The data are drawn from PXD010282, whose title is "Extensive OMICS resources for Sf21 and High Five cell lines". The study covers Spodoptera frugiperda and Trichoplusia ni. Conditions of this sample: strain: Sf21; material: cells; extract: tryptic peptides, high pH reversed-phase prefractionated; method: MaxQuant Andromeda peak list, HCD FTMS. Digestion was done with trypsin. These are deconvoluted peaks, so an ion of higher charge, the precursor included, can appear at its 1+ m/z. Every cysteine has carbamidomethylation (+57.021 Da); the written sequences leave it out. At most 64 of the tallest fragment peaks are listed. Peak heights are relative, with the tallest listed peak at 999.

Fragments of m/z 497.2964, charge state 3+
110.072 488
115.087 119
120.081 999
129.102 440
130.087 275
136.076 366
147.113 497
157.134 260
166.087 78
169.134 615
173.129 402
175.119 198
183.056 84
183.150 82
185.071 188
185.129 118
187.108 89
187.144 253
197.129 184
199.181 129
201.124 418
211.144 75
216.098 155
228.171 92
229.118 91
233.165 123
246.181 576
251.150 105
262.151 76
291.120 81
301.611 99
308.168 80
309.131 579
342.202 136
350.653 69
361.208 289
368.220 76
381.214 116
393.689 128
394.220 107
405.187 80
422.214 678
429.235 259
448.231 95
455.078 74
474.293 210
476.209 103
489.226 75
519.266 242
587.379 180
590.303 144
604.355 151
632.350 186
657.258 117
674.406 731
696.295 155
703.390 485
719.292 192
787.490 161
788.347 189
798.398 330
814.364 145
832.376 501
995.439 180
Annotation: {"y1": 147.113, "y2": 246.181, "y3": 361.208, "y4": 474.293, "y5": 587.379, "y6": 674.406, "y7": 787.490, "b3": 309.131, "b4": 422.214, "b5": 519.266, "b6": 632.350, "b7": 703.390, "y1-H2O": 129.102, "y1-NH3": 130.087, "y2-H2O": 228.171, "b3-H2O": 291.120, "b4-NH3": 405.187, "b6-NH3++": 308.168, "a4": 394.220, "a6": 604.355, "int(LID)": 342.202, "int(SLID)": 429.235, "imm. H": 110.072}
Peptide matches:
1. NGHLPLAISLIDVK | 99%
Formula: C68H116N18O19
Monoisotopic mass: 1488.8664 Da
Intensity explained: 47%
Backbone bonds with an ion: 11 of 13
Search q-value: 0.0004